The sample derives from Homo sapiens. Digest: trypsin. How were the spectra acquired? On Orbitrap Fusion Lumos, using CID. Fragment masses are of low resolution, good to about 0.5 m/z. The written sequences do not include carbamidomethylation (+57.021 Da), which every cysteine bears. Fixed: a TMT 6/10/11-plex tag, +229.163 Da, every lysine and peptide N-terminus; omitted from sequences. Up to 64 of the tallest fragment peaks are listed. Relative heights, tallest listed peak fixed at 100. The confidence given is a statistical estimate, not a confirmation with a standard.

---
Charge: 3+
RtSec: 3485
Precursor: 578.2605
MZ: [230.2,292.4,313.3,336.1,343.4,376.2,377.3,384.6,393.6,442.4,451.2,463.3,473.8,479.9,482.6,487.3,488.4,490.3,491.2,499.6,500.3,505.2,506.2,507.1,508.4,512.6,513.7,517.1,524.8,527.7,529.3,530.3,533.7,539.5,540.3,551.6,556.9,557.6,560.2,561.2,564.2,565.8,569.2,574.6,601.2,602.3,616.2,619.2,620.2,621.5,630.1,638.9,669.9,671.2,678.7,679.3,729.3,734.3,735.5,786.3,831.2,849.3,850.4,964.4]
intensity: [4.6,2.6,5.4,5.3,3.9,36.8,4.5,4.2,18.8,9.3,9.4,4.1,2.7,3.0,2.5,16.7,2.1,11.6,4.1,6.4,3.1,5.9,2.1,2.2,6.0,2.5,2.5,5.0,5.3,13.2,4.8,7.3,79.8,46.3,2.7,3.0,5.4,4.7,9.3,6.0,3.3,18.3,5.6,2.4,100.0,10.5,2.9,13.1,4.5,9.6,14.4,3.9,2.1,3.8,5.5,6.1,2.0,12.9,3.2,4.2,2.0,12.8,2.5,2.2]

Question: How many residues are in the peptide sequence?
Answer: 11 residues.

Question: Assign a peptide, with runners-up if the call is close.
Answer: GSLDS[+79.9663]DNDDEK, probability 85%; or GS[+79.9663]LDSDNDDEK, probability 15%
These differ only in where the modification sits.

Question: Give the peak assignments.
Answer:
  376.2 y1
  393.6 b6-98^2
  565.8 b9-98^2
  487.3 b3
  630.1 b10-98^2
  849.3 y5
  442.4 b6^2
  499.6 b7^2
  505.2 y2
  336.1 b5-98^2
  517.1 y7-98^2
  377.3 y1+i
  786.3 b6-98
  850.4 y5+i
  964.4 y6
  506.2 y2+i
  488.4 b3+i

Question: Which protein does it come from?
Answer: Isoform 5 of Electrogenic sodium bicarbonate cotransporter 1 (SLC4A4, Q9Y6R1-5), residues 1025 to 1035.